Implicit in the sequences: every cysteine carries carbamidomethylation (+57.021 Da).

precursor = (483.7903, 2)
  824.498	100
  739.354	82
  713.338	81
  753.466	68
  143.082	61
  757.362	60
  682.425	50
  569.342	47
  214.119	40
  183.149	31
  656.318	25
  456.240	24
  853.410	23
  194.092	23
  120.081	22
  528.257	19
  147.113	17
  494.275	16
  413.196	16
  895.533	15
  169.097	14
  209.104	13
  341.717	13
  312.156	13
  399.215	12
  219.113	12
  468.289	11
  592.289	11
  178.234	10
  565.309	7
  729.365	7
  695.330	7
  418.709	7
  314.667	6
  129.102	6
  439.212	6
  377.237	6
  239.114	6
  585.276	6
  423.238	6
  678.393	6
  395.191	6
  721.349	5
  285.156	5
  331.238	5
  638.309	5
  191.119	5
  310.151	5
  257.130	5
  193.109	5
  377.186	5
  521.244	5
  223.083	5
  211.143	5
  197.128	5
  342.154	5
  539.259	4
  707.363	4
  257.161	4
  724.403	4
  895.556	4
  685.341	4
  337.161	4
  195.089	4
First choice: AAAALTHALK - secure, 99%
Calculated mass: 965.5658 Da; Mass error: +0.2 ppm; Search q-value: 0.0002; From protein: Augmin complex subunit dgt3 (LOC113502465, A0A7E5WGL1); Taxon: Trichoplusia ni
Peak identities: y1-H2O = 129.102; b2 = 143.082; y1 = 147.113; b3 = 214.119; a4 = 257.161; b4 = 285.156; int(THA) = 310.151; y3 = 331.238; y6++ = 341.717; y7++ = 377.237; int(ALTH) = 423.238; y4 = 468.289; y5 = 569.342; y6 = 682.425; y7 = 753.466; y8 = 824.498; y9 = 895.533

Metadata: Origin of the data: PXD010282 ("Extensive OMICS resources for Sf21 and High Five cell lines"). Organisms in this study: Spodoptera frugiperda and Trichoplusia ni. Sample conditions: strain: High Five; material: cells; extract: tryptic peptides, high pH reversed-phase prefractionated; method: MaxQuant Andromeda peak list, HCD FTMS. Digestion was done with trypsin. Note that fragments of known charge are reported as if singly charged.